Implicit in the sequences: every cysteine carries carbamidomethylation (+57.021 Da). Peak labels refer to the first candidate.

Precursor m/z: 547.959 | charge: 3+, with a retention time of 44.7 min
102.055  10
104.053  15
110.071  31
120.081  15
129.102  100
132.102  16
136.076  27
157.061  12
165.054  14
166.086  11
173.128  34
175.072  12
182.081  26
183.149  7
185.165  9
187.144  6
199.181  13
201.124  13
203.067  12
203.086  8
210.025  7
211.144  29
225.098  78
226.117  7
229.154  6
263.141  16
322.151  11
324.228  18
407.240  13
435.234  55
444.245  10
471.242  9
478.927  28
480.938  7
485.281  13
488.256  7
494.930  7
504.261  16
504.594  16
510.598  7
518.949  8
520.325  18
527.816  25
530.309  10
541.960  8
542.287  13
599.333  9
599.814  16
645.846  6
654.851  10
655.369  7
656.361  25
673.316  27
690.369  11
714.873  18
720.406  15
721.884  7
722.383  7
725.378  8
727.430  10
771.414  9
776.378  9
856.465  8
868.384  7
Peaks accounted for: E immonium (102.055), M immonium (104.053), H immonium (110.071), y1 (132.102), b3^2+ (166.086), a2 (175.072), b2 (203.067), y2 (263.141), b4 (444.245), y4 (471.242), y8^2+ (485.281), y13^3+ (518.949), p-H2O^3+ (541.960), p-NH3^3+ (542.287), y5 (599.333), y10^2+ (599.814), b11-H2O^2+ (645.846), b11^2+ (654.851), y11^2+ (656.361), b6 (673.316), b12^2+ (690.369), y12^2+ (720.406), y6 (727.430), y7 (856.465)
Top hit: SDKLNDLEKKHAML, confident
Modified residues: none; Cleavages seen: 12 of 13; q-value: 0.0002; Protein: Citron Rho-interacting kinase (CIT, O14578); Position in protein: 1118-1131; Organism: Homo sapiens; Measured neutral mass: 1640.855 Da

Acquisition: The biological material was derived from Homo sapiens. Experimental condition: material: prefrontal cortex, sarkosyl-insoluble filament extract; clinical group: FTLD-TDP type C; extract: sarkosyl-insoluble, chymotrypsin digest; fraction: 2. Proteins were proteolysed with chymotrypsin. Acquired on Q Exactive Plus with HCD.